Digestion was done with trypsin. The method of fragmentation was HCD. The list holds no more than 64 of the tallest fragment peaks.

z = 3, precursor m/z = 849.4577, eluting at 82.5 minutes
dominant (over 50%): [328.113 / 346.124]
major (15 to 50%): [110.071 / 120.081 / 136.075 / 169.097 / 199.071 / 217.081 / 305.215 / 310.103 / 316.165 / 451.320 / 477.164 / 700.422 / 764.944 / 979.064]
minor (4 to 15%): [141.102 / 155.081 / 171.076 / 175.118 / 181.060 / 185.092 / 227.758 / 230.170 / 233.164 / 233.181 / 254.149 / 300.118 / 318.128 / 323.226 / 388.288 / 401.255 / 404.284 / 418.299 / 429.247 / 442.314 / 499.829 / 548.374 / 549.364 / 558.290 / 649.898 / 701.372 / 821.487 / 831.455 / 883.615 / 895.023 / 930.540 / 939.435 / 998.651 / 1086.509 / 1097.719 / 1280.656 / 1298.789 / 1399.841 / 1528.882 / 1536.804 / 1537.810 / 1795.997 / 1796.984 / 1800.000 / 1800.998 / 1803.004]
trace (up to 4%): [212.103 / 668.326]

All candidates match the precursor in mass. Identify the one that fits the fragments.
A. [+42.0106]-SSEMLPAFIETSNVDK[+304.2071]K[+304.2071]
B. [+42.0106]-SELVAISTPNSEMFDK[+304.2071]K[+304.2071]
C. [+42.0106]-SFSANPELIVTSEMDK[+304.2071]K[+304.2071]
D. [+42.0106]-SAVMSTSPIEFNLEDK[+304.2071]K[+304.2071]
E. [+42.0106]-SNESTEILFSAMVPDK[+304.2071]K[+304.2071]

[+42.0106]-SSEMLPAFIETSNVDK[+304.2071]K[+304.2071], choice A.

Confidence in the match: 0.99
Matched peaks: y1 451.320, y2 883.615, y2^2+ 442.314, y3 998.651, y3^2+ 499.829, y4 1097.719, y4^2+ 549.364, y6 1298.789, y6^2+ 649.898, y7 1399.841, y7^2+ 700.422, y8 1528.882, y8^2+ 764.944, y9^2+ 821.487, y10^2+ 895.023, y11^2+ 930.540, y12^2+ 979.064, b2 217.081, b3 346.124, b4 477.164, b2-H2O 199.071, b3-H2O 328.113, a3 318.128, int(PA-CO) 141.102, int(PA) 169.097, int(PAF) 316.165, int(LPAF) 429.247, int(PAFIE) 558.290, imm(F) 120.081, intact tag 305.215